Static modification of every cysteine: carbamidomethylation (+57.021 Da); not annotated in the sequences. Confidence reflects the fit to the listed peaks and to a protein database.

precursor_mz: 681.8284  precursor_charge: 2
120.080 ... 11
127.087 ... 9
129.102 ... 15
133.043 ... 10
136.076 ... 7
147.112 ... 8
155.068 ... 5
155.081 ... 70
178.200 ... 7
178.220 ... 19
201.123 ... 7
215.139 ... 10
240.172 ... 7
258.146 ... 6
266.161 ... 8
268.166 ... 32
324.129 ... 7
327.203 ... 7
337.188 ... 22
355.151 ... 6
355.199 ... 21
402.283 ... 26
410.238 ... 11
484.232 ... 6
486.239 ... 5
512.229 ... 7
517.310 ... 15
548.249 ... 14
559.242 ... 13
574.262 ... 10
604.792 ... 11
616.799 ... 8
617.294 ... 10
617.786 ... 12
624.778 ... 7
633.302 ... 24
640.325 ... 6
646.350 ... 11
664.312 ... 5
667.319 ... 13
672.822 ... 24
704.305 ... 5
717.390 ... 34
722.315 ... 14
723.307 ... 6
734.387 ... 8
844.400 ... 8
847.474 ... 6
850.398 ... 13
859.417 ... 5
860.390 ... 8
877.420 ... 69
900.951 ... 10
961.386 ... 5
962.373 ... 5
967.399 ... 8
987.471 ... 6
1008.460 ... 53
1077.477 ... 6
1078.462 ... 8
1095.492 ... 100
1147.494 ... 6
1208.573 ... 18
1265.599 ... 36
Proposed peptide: PGLSMCAEDRVK
Posterior probability: 99%
Close rivals: none
PTMs: only the fixed ones; Molecular formula: C55H95N17O19S2; Calculated mass: 1361.6432 Da; Mass error: -0.7 ppm; Explained intensity: 72%; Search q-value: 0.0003; Observed mass: 1361.642 Da
Matched peaks:
  127.087 a2
  129.102 y1-H2O
  133.043 imm. C(cam)
  147.112 y1
  155.081 b2
  201.123 int. LS
  240.172 a3
  258.146 int. GLS
  268.166 b3
  327.203 a4
  337.188 b4-H2O
  355.199 b4
  402.283 y3
  486.239 b5
  517.310 y4
  548.249 y9++
  559.242 b10++
  604.792 y10++
  633.302 y11++
  646.350 y5
  672.822 precursor-H2O++
  717.390 y6
  859.417 y7-H2O
  860.390 y7-NH3
  877.420 y7
  1008.460 y8
  1077.477 y9-H2O
  1078.462 y9-NH3
  1095.492 y9
  1208.573 y10
  1265.599 y11

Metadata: The analysed material came from Macaca mulatta. Proteins were subjected to digestion with trypsin. Instrument = Orbitrap Fusion Lumos; fragmentation = HCD.